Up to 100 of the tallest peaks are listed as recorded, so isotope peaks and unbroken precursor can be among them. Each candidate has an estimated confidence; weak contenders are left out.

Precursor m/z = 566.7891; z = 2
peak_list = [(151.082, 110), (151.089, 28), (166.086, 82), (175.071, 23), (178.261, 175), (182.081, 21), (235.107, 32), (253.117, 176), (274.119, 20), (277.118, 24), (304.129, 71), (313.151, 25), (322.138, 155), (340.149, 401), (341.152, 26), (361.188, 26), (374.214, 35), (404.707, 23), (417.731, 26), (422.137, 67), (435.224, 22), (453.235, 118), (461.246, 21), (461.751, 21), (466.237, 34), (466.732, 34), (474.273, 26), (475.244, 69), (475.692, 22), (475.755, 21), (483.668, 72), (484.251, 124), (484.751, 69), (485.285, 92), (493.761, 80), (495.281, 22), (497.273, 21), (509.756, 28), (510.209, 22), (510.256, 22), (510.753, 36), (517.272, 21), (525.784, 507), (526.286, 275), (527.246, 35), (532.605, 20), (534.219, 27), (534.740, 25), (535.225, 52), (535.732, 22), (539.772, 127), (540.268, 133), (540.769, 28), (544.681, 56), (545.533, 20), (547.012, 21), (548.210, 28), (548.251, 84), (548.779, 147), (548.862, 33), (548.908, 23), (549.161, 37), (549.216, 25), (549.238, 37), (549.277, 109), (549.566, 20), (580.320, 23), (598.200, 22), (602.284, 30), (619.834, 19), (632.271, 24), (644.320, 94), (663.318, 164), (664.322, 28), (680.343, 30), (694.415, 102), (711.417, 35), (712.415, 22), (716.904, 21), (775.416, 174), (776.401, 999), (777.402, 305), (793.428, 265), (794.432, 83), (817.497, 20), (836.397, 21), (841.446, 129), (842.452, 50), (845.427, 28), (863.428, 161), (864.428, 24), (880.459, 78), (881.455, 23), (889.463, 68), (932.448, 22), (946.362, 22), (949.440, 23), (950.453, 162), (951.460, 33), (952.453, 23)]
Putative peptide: QYM[Oxidation]KIISSF (99%)
Modifications: oxidation on M3
Elemental formula: C52H81N11O15S
Theoretical neutral mass: 1131.5634 Da
Taxon: Homo sapiens
Observed mass: 1131.564 Da
Residues whose order the peaks leave open: Q1-Y2, K4-I5
What each peak is: y1 (166.086) | SS internal (175.071) | y2-H2O (235.107) | y2 (253.117) | b2-H2O (274.119) | y3-H2O (322.138) | y3 (340.149) | y3 13C (341.152) | b3-NH3 (422.137) | y4-H2O (435.224) | y4 (453.235) | b8-H2O²⁺ (475.244) | b8²⁺ (484.251) | b8²⁺ 13C (484.751) | y8-H2O²⁺ (493.761) | b5-NH3 (663.318) | b5-NH3 13C (664.322) | b5 (680.343) | y6 (694.415) | b6-H2O (775.416) | b6-NH3 (776.401) | b6-NH3 13C (777.402) | b6 (793.428) | b6 13C (794.432) | y7 (841.446) | y7 13C (842.452) | b7-NH3 (863.428) | b7-NH3 13C (864.428) | b7 (880.459) | b7 13C (881.455) | b8-NH3 (950.453) | b8-NH3 13C (951.460)

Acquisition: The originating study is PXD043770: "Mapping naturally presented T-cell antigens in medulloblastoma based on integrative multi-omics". Sample: Homo sapiens. The sample: material: brain tumor tissue; clinical group: medulloblastoma; extract: HLA class I immunoprecipitation (W6/32). There was no protease digestion in this experiment. Acquisition: CID on Orbitrap Fusion Lumos.